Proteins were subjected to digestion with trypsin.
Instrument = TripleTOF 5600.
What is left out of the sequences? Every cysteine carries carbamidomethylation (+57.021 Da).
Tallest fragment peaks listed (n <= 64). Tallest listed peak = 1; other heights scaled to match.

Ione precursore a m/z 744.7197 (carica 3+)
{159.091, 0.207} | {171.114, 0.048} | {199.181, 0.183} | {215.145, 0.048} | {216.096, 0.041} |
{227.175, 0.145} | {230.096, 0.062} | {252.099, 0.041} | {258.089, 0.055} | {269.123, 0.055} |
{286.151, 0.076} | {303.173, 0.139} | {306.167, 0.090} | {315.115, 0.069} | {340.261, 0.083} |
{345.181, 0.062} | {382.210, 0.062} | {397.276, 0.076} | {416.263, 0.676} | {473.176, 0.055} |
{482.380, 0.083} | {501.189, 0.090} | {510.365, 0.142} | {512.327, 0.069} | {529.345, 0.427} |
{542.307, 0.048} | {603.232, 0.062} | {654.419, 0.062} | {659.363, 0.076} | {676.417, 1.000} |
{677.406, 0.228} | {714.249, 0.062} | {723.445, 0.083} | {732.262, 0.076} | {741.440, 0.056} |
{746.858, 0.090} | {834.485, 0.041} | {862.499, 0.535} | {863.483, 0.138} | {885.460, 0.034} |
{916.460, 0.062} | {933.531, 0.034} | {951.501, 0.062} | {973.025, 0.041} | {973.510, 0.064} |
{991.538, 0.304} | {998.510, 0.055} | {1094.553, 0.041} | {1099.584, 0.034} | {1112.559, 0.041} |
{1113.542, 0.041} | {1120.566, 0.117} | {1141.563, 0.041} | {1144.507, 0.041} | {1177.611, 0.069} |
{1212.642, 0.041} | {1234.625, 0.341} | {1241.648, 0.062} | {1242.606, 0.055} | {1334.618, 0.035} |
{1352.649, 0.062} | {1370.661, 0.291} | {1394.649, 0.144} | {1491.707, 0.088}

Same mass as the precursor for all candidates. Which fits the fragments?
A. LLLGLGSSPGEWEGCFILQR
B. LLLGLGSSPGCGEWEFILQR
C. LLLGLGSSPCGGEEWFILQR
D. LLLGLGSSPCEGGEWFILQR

Option C: LLLGLGSSPCGGEEWFILQR. Matches among the b and y ions: 12 for A, 16 for B, 19 for C and 16 for D.

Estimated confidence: very strong
Identified fragments:
| m/z | ion |
|---|---|
| 159.091 | imm(W) |
| 171.114 | internal LG |
| 199.181 | a(2)+ |
| 227.175 | b(2)+ |
| 230.096 | internal PC-CO |
| 258.089 | internal PC |
| 286.151 | y(2)-NH3+ |
| 303.173 | y(2)+ |
| 340.261 | b(3)+ |
| 397.276 | b(4)+ |
| 416.263 | y(3)+ |
| 510.365 | b(5)+ |
| 512.327 | y(4)-NH3+ |
| 529.345 | y(4)+ |
| 654.419 | b(7)+ |
| 676.417 | y(5)+ |
| 723.445 | b(8)-H2O+ |
| 741.440 | b(8)+ |
| 862.499 | y(6)+ |
| 973.510 | y(7)-H2O+ |
| 991.538 | y(7)+ |
| 1094.553 | b(12)-H2O+ |
| 1112.559 | b(12)+ |
| 1120.566 | y(8)+ |
| 1177.611 | y(9)+ |
| 1234.625 | y(10)+ |
| 1352.649 | b(14)-H2O+ |
| 1370.661 | b(14)+ |
| 1394.649 | y(11)+ |
| 1491.707 | y(12)+ |